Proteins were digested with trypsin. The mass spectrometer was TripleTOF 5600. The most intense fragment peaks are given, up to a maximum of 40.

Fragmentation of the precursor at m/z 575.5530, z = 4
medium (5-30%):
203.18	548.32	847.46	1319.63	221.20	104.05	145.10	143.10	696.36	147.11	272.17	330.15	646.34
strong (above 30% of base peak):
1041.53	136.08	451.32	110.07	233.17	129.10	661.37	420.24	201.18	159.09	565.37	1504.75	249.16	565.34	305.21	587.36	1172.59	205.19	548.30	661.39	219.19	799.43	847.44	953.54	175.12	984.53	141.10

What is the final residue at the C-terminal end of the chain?
Lysine, K.

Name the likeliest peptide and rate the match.
1. (+304.21)-DAGLWHGMFANVMNK(+304.21)	99%

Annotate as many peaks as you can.
y1+ = 451.32; y2+ = 565.37; b1+ = 420.24; b3+ = 548.30; b4+ = 661.39; b5+ = 847.46; b6+ = 984.53; b7+ = 1041.53; b8+ = 1172.59; b9+ = 1319.63; b11+ = 1504.75; Imm-M = 104.05; Imm-H = 110.07; Imm-W = 159.09; cleaved tag = 305.21

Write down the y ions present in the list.
y1 and y2.

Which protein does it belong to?
DMAP1-binding domain-containing protein (DIP2B, A0ABI8AD05), residues 565 to 579.

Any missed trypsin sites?
None were missed.